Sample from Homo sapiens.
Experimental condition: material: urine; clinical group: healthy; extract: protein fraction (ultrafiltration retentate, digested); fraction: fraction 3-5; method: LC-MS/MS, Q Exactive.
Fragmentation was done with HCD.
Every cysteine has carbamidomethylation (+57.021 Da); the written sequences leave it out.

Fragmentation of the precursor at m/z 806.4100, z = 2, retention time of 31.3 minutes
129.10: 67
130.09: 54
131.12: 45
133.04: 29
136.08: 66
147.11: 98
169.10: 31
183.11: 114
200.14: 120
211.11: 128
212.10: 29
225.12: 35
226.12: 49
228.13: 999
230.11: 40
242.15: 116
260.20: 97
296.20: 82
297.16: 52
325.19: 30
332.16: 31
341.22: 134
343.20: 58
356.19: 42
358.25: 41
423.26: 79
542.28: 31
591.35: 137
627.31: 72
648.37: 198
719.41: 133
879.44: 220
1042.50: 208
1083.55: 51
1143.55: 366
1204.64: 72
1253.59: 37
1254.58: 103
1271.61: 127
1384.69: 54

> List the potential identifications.
1. LNIQTYCAGPAYLK	probable

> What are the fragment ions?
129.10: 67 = y1-H2O
130.09: 54 = y1-NH3
131.12: 45 = unknown
133.04: 29 = C(cam) immonium
136.08: 66 = Y immonium
147.11: 98 = y1
169.10: 31 = internal PA
183.11: 114 = unknown
200.14: 120 = a2
211.11: 128 = b2-NH3
212.10: 29 = internal QT-H2O
225.12: 35 = unknown
226.12: 49 = internal AGP
228.13: 999 = b2
230.11: 40 = internal QT
242.15: 116 = internal IQ
260.20: 97 = y2
296.20: 82 = unknown
297.16: 52 = internal AGPA
325.19: 30 = internal IQT-H2O
332.16: 31 = internal PAY
341.22: 134 = b3
343.20: 58 = internal IQT
356.19: 42 = internal NIQ
358.25: 41 = unknown
423.26: 79 = y3
542.28: 31 = unknown
591.35: 137 = y5
627.31: 72 = y11-H2O^2
648.37: 198 = y6
719.41: 133 = y7
879.44: 220 = y8
1042.50: 208 = y9
1083.55: 51 = unknown
1143.55: 366 = y10
1204.64: 72 = unknown
1253.59: 37 = y11-H2O
1254.58: 103 = y11-NH3
1271.61: 127 = y11
1384.69: 54 = y12

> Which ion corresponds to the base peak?
m/z 228.13 represents b2, namely the first 2 residues (LN), charge 1+.

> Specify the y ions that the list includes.
y1, y2, y3, y5, y6, y7, y8, y9, y10, y11 and y12.

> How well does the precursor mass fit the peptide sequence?
The deviation from the calculated m/z of 806.4136 is -4.5 ppm.